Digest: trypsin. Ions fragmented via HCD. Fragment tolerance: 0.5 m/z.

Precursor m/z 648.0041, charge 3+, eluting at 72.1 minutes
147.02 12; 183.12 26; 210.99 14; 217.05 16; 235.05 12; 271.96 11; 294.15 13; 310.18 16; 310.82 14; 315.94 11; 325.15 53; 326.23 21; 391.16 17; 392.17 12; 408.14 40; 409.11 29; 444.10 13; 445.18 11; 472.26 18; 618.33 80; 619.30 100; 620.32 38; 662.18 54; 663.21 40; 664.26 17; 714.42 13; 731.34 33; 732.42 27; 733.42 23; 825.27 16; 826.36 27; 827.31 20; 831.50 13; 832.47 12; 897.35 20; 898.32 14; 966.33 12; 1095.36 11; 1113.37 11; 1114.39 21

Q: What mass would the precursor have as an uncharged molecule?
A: Using (m/z − 1.00728) × 3, the mass is 1940.990 Da.

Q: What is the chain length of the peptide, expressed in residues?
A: It has 17 residues.

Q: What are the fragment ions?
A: 147.02: y1, 294.15: y2, 408.14: y3, 618.33: y5, 731.34: y6, 714.42: y12++, 444.10: b4, 662.18: b6, 825.27: b7, 391.16: y3-NH3, 966.33: b9-NH3, 1095.36: b10-NH3

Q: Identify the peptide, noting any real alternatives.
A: KDAEAFYASEVLPINFK (high, 99%)

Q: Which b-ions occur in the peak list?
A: b4, b6 and b7.